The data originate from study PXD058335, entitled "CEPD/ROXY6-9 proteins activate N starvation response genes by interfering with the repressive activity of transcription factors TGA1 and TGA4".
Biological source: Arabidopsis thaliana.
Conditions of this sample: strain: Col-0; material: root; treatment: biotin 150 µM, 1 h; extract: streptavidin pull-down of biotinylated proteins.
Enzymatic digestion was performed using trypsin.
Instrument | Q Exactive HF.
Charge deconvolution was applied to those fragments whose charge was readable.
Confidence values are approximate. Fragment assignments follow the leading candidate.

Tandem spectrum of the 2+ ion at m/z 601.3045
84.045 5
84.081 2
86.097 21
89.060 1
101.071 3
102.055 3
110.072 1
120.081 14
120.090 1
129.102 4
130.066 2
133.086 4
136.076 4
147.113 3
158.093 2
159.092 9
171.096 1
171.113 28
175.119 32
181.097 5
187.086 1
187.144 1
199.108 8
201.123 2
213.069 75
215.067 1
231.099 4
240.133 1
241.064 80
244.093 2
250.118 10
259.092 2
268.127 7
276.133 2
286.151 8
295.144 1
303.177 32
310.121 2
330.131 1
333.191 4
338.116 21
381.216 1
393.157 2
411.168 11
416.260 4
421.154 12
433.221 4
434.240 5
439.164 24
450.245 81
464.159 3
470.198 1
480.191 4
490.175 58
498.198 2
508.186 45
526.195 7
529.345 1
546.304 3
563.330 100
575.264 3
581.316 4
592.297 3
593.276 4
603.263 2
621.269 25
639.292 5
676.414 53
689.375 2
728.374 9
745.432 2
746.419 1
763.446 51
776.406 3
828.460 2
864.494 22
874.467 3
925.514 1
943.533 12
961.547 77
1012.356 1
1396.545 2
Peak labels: 175.119: y1+, 303.177: y2+, 450.245: y3+, 563.330: y4+, 676.414: y5+, 763.446: y6+, 864.494: y7+, 961.547: y8+, 241.064: b2+, 338.116: b3+, 439.164: b4+, 526.195: b5+, 158.093: y1-NH3+, 286.151: y2-NH3+, 433.221: y3-NH3+, 546.304: y4-NH3+, 745.432: y6-H2O+, 746.419: y6-NH3+, 943.533: y8-H2O+, 421.154: b4-H2O+, 508.186: b5-H2O+, 621.269: b6-H2O+, 213.069: a2+, 310.121: a3+, 411.168: a4+, 498.198: a5+, 592.297: precursor-H2O++, 171.113: internal PT-CO, 181.097: internal PT-H2O, 199.108: internal PT, 201.123: internal SL, 276.133: internal FQ, 84.045: immonium Q-NH3, 86.097: immonium L/I, 101.071: immonium Q, 120.081: immonium F
Call: C[Pyro-carbamidomethyl]PPTSLLFQR (0.75) or other (0.25)